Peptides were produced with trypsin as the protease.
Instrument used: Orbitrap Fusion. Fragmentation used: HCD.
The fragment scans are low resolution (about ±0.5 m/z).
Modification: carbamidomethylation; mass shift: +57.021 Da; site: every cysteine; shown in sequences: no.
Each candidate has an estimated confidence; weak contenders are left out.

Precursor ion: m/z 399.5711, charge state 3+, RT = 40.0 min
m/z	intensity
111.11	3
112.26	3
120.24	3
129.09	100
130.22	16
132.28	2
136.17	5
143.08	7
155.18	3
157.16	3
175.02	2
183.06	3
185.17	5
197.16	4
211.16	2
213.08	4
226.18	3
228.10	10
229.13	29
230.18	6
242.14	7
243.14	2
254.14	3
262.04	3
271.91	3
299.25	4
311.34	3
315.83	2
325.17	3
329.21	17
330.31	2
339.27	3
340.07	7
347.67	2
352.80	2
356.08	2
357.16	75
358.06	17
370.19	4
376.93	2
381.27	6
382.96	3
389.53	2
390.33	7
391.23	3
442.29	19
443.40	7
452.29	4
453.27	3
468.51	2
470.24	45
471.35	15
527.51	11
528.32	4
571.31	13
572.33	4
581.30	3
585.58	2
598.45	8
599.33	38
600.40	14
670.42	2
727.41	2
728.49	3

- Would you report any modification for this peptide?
  Negative.

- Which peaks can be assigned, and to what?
  129.09 -> a1, 357.16 -> b3 or y3, 470.24 -> b4 or y4, 599.33 -> b5, 229.13 -> y2, 442.29 -> a4, 329.21 -> a3, 600.40 -> b5 iso1, 571.31 -> a5, 527.51 -> y5, 228.10 -> b2, 598.45 -> y6, 528.32 -> y5 iso1, 670.42 -> b6

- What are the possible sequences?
  - RAEIEAGLKPL	99%

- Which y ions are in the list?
  y2, y5 and y6.

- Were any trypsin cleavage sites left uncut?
  The enzyme failed to cut after R1, giving a count of 1.